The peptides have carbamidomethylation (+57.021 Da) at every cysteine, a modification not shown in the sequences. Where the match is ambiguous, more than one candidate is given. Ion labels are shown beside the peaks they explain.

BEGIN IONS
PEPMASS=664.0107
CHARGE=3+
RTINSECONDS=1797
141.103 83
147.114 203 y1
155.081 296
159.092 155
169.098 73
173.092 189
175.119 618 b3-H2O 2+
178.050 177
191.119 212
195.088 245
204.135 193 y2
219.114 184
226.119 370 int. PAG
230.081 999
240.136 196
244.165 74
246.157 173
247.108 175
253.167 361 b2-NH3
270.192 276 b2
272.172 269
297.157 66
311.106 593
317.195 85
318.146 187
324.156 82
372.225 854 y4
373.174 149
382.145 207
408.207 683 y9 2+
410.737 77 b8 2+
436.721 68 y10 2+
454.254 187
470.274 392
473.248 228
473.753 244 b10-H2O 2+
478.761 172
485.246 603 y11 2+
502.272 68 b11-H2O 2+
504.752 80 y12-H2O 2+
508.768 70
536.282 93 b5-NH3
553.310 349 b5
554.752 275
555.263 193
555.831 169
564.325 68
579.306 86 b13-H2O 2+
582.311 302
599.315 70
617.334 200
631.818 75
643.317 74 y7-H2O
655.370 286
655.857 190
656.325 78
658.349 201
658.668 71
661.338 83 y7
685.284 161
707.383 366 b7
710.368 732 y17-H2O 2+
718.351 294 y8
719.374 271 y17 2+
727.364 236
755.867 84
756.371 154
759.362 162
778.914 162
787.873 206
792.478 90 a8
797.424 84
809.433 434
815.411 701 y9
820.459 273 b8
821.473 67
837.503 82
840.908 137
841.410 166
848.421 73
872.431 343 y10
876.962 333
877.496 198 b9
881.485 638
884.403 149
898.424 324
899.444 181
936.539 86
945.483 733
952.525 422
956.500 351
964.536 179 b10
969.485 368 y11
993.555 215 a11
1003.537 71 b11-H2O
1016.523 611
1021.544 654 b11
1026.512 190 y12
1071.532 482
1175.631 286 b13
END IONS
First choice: IRPGEPGLGSGPGPGGTMPAGK (very strong, 99%)
PTMs: none
Elemental formula: C85H140N26O27S
Bonds covered: 14 of 21
Protein match: Transcriptional regulator (GntR-family) (FRAAL0177, Q0RU87)
Protein positions: 316-337
Measured neutral mass: 1989.010 Da
Stretches of unproven order: I1-R2, P3-E5, P6-G7, G16-M18, P19-A20

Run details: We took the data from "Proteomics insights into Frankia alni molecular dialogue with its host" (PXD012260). This sample is of Frankia alni ACN14a origin. Digestion of the proteins employed trypsin. The mass spectrometer used for acquisition was Q Exactive.